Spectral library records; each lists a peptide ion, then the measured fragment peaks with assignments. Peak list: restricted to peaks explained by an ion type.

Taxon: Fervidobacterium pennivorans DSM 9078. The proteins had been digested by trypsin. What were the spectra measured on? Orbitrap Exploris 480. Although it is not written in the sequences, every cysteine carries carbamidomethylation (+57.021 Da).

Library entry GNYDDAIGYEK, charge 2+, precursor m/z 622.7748
```
  129.102	33 y1-H2O
  130.086	13 y1-NH3
  136.075	100 imm Y
  144.076	6 a2
  147.113	27 y1
  155.045	24 b2-NH3
  172.071	45 b2
  193.096	6 internal GY-CO
  221.092	7 internal GY
  251.101	6 internal YD-CO
  258.145	19 y2-H2O
  276.155	15 y2
  279.096	5 internal YD
  302.097	7 internal DDA
  318.108	8 b3-NH3
  334.177	3 internal IGY
  335.135	3 b3
  350.136	4 internal GYE
  394.123	6 internal YDD
  433.137	6 b4-NH3
  439.217	11 y3
  465.159	4 internal YDDA
  496.239	59 y4
  548.159	5 b5-NH3
  609.323	22 y5
  619.200	3 b6-NH3
  680.361	20 y6
  795.387	37 y7
  892.406	3 y8-H2O
  910.413	44 y8
  1073.475	21 y9
```
Confidence: 99%

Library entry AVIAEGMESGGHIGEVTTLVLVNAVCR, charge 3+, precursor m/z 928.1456
```
  143.118	54 a2
  171.113	66 b2
  175.119	28 y1
  185.128	17 internal IA
  185.164	16 internal VI-CO
  201.123	10 internal VT
  213.160	15 internal VI
  284.197	62 b3
  314.171	11 internal IAE
  335.149	13 y2
  355.234	27 b4
  434.220	14 y3
  484.278	10 b5
  505.257	19 y4
  619.298	63 y5
  718.366	92 y6
  831.450	100 y7
  861.420	12 b18-H2O^2
  930.518	90 y8
  1043.604	24 y9
  1144.652	23 y10
  1150.082	28 y22^2
  1214.604	15 y23^2
  1245.700	35 y11
  1250.124	25 y24^2
  1250.627	44 y24^2 13C
  1252.591	9 b13
  1344.757	19 y12
  1438.655	11 b15
  1530.831	45 y14
```
Confidence: 99%

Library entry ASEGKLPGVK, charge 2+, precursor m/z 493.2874
```
  129.102	100 y1-H2O
  130.086	44 y1-NH3
  131.081	19 a2
  141.065	14 b2-H2O
  147.113	86 y1
  159.076	27 b2
  229.154	7 y2-NH3
  246.180	6 y2
  270.109	8 b3-H2O
  349.730	9 y7^2
  400.256	60 y4
  405.247	17 y8-H2O^2
  414.253	8 y8^2
  457.769	37 y9^2
  484.280	7 precursor-H2O^2
  586.315	10 b6
  698.454	34 y7
  740.395	7 b8
  827.500	19 y8
  914.530	7 y9
```
Confidence: 99%